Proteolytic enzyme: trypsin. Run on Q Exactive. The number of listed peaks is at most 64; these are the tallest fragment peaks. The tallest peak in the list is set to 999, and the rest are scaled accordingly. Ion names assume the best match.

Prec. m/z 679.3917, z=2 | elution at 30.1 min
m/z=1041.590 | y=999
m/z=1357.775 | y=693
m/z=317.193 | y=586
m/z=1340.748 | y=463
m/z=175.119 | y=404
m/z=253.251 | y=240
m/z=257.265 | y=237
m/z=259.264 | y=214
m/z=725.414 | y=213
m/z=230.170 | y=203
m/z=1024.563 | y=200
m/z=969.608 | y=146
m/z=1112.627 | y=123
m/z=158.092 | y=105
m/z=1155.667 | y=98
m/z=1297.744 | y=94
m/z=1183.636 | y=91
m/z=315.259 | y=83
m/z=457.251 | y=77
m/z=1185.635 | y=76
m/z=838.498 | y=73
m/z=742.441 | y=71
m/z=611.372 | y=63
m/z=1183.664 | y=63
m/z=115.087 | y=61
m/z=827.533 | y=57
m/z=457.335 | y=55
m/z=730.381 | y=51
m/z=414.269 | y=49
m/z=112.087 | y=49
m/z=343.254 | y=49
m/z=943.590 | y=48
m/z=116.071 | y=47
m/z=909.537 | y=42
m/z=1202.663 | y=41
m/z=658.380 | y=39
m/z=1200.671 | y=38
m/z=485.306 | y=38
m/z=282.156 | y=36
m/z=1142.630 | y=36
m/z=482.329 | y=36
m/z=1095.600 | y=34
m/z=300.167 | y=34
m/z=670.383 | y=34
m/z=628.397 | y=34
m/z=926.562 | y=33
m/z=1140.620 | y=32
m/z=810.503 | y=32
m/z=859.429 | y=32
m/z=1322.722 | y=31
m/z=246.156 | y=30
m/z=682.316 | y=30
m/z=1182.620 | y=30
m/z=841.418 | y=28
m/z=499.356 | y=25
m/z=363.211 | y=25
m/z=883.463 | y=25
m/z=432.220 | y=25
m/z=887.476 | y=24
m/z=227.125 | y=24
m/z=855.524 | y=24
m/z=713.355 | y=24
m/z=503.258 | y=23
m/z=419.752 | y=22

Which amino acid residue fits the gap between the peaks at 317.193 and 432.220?
Gap: 115.027 | Match: aspartate (D) | Residue mass: 115.027

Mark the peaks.
175.12 is y1; 246.16 is y2; 317.19 is y3; 432.22 is y4; 503.26 is y5; 730.38 is y7; 859.43 is y8; 343.25 is b1; 499.36 is b2; 628.40 is b3; 742.44 is b4; 855.52 is b5; 926.56 is b6; 1041.59 is b7; 1112.63 is b8; 1183.66 is b9; 158.09 is y1-NH3; 300.17 is y3-NH3; 713.36 is y7-NH3; 841.42 is y8-H2O; 482.33 is b2-NH3; 611.37 is b3-NH3; 725.41 is b4-NH3; 838.50 is b5-NH3; 419.75 is b5-NH3(2+); 909.54 is b6-NH3; 1024.56 is b7-NH3; 1095.60 is b8-NH3; 315.26 is a1; 827.53 is a5; 1155.67 is a9; 670.38 is p-H2O(2+); 1357.78 is p; 112.09 is immonium R-NH3; 230.17 is intact tag

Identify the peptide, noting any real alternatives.
* [TMT6plex]-IRENIADAAR: 99%

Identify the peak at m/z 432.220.
The ion at m/z 432.220 is y4, corresponding to the last 4 residues (DAAR), charge 1+.